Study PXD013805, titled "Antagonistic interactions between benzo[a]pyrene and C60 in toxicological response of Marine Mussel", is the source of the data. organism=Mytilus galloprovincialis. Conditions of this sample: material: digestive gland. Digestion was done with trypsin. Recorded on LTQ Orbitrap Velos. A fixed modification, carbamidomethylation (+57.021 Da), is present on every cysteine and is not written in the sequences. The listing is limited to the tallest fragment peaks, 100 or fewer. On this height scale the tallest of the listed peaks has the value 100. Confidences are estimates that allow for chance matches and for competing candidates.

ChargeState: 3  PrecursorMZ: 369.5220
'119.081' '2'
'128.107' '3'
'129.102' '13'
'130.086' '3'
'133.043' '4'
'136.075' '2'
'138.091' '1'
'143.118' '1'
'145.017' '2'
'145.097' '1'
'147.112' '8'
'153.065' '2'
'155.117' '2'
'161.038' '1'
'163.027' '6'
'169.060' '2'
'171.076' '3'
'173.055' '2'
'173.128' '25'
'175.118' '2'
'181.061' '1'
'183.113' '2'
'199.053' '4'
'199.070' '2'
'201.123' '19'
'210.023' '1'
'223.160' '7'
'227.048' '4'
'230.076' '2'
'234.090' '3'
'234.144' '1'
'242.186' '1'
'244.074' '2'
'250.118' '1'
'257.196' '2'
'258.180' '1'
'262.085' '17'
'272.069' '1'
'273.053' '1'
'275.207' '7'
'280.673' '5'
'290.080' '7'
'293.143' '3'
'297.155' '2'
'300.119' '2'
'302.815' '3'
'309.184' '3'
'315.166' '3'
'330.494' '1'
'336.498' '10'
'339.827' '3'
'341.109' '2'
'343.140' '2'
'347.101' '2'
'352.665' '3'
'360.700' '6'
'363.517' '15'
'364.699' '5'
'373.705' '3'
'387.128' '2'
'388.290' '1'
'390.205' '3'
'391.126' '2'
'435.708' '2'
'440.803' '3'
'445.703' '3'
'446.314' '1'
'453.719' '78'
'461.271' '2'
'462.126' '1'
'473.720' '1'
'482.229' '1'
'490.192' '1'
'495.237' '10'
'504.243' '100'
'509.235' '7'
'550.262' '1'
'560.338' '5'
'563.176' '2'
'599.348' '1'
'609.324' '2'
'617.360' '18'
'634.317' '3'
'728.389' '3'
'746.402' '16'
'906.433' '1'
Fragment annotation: 147.112: y1, 275.207: y2, 388.290: y3, 223.160: y4++, 560.338: y5, 280.673: y5++, 617.360: y6, 309.184: y6++, 746.402: y7, 373.705: y7++, 906.433: y8, 453.719: y8++, 302.815: y8+++, 504.243: y9++, 336.498: y9+++, 201.123: b2, 490.192: b4, 129.102: y1-H2O, 130.086: y1-NH3, 257.196: y2-H2O, 258.180: y2-NH3, 728.389: y7-H2O, 364.699: y7-H2O++, 495.237: y9-H2O++, 183.113: b2-H2O, 343.140: b3-H2O, 173.128: a2, 363.517: p-H2O+++, 173.055: internal GN(+0.98), 230.076: internal GN(+0.98)G, 234.090: internal TC-CO, 242.186: internal LK, 244.074: internal TC-H2O, 262.085: internal TC, 272.069: internal CE-H2O, 290.080: internal CE, 347.101: internal CEG, 391.126: internal TCE, 462.126: internal CEGN(+0.98), 133.043: imm(C(cam))
Proposed peptide: VTCEGN(+0.98)GLKK
ID confidence: secure
Molecular formula: C45H79N13O17S; Monoisotopic mass: 1105.5438 Da; Mass error: +0.4 ppm; Explained intensity: 80%; Cleavages seen: 9 of 9; Neutral mass: 1105.544 Da; Stretches of unproven order: none